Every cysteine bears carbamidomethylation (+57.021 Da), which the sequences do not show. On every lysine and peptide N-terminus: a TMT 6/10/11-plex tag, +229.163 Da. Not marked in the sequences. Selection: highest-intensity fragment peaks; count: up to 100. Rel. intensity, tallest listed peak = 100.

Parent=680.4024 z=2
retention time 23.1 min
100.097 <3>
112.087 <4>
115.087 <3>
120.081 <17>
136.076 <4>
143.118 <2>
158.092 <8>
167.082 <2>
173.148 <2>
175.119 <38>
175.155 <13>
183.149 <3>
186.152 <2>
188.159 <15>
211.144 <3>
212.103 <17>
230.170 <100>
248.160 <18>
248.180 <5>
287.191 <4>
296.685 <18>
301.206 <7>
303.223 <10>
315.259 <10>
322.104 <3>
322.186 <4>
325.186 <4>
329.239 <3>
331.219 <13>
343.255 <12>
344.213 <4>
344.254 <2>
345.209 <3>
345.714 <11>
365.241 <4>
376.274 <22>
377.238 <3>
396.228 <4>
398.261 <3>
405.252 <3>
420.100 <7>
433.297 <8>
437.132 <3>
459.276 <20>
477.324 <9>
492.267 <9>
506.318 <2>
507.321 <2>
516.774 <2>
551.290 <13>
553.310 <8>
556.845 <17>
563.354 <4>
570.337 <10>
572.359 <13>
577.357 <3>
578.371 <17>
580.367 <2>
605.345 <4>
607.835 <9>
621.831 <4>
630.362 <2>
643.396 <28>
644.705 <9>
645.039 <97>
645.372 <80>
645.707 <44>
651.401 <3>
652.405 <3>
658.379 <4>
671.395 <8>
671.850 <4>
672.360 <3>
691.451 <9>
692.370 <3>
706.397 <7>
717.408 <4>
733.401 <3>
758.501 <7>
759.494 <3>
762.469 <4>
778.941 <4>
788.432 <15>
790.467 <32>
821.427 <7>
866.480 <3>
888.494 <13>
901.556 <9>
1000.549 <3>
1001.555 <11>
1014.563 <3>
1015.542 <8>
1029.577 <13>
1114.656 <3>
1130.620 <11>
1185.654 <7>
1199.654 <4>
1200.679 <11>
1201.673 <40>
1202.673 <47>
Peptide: TQLAFPNLAR (confident, 99%)
Modified residues: only the fixed ones
Molecular formula: C59[13C]4H103N16[15N]O16
Matched intensity: 32%
Measured neutral mass: 1358.790 Da
Residues the ladder does not order: P6-N7
Fragment assignments:
- y1 +R, 175.12
- y5, 570.34
- y6 +F, 717.41
- y7 +A, 788.43
- y9 +QL, 1029.58
- b1 +T, 331.22
- b2 +Q, 459.28
- b3 +L, 572.36
- b4 +A, 643.40
- b5 +F, 790.47
- b7 +PN, 1001.56
- b8 +L, 1114.66
- y1-NH3, 158.09
- y5-NH3, 553.31
- a1, 303.22
- a5, 762.47
- parent-H2O^2, 671.40
- int. PNL, 325.19
- immonium R-NH3, 112.09
- immonium F, 120.08
- whole tag, 230.17
Probable co-eluting peptide: IYAEAFGK, 2+, precursor 678.90. Ions: y1 376.27, y2 433.30, b2 506.32, b3 577.36, y3 580.37, y4 651.40, b4 706.40

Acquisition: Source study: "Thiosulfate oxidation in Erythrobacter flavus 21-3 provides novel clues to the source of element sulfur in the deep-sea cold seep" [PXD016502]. Sample origin: Qipengyuania flava. Cells lysed in 8 M urea with sonication, reduced, alkylated and digested with trypsin; TMT labelled; high-pH reversed-phase fractionation into 18 fractions; nanoLC-MS/MS on a Q Exactive Plus with an EASY-nLC 1000. Recorded for this sample: strain: 21-3; genome: CP032228; material: cells; genotype: wild type; medium: 2216E marine broth in artificial seawater. Protease used: trypsin. The spectra come from Q Exactive Plus, and fragmentation was by HCD.